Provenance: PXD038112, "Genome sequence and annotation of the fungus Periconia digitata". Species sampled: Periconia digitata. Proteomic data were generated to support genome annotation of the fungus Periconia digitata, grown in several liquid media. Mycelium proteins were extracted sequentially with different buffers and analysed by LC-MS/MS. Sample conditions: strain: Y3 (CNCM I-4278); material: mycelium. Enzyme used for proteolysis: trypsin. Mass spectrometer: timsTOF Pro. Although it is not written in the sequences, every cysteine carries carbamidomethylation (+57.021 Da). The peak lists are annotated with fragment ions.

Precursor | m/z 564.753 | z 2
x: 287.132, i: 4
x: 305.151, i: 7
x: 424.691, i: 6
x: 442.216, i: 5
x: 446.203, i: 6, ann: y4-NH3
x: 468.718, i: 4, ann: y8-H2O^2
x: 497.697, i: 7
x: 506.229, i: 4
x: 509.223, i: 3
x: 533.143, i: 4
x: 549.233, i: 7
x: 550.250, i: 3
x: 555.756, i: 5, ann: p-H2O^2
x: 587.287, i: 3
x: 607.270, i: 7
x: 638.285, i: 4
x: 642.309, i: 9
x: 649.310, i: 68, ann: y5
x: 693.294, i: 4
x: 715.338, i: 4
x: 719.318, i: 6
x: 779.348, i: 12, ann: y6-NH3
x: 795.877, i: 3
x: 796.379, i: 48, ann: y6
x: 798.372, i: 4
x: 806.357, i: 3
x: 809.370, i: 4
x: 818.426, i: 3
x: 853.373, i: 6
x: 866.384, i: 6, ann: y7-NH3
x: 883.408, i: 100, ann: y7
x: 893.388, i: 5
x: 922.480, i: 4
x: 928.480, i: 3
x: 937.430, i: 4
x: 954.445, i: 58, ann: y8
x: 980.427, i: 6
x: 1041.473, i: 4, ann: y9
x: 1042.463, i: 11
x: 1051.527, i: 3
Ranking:
#1 SSASFWQGMK (prob. 99%)
Chemical formula: C50H73N13O15S | Share of listed intensity explained: 68% | Backbone bonds with an ion: 5 of 9 | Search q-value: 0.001 | Observed mass: 1127.491 Da | Order taken from the database: W6-K10